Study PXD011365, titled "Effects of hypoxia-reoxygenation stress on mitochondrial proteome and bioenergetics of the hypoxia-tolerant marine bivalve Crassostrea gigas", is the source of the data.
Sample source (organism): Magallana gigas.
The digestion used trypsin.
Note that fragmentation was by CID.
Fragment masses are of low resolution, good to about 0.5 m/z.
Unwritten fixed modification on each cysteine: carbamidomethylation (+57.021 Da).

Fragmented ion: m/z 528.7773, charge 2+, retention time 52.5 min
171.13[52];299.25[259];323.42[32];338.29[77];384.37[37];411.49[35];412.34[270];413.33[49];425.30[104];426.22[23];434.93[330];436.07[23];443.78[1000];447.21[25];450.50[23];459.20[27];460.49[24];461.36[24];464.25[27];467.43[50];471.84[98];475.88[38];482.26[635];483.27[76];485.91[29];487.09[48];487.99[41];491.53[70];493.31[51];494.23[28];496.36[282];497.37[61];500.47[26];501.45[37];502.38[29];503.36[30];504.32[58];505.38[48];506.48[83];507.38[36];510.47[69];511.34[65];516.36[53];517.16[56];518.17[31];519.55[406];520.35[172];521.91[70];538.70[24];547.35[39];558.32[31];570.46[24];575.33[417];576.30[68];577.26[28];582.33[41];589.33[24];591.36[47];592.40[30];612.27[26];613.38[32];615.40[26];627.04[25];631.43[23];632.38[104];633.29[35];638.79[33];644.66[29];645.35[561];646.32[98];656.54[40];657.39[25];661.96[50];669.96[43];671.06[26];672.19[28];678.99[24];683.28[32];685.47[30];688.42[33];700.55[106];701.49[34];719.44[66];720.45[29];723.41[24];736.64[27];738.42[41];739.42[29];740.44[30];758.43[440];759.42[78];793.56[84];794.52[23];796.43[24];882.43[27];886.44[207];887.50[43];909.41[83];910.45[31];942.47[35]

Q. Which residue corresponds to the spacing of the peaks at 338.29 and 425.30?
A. The gap is 87.01, which matches serine (S), residue mass 87.03.

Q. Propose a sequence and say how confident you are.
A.
1. AVQLYGSYR (very strong)

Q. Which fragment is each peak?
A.
171.13  b_2+
299.25  b_3+
338.29  y_2+
412.34  b_4+
413.33  b_4+ 13C
425.30  y_3+
426.22  y_3+ 13C
434.93  y_7-H2O++
443.78  y_7++
464.25  y_4-H2O+
482.26  y_4+
483.27  y_4+ 13C
519.55  precursor-H2O++
558.32  b_5-NH3+
575.33  b_5+
576.30  b_5+ 13C
615.40  b_6-NH3+
632.38  b_6+
633.29  b_6+ 13C
645.35  y_5+
646.32  y_5+ 13C
719.44  b_7+
720.45  b_7+ 13C
740.44  y_6-H2O+
758.43  y_6+
759.42  y_6+ 13C
882.43  b_8+
886.44  y_7+
887.50  y_7+ 13C

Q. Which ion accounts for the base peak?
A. m/z: 443.78 | Ion: y_7++ | Description: the last 7 residues (QLYGSYR), charge 2+

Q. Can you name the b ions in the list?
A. b2, b3, b4, b5, b6, b7 and b8.

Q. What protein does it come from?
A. long-chain-fatty-acid--CoA ligase (A0A8W8IL50), residues 49 to 57 (shared; other genes: 2).

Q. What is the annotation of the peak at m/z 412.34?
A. m/z 412.34 is identified as b_4+, representing the first 4 residues (AVQL), charge 1+.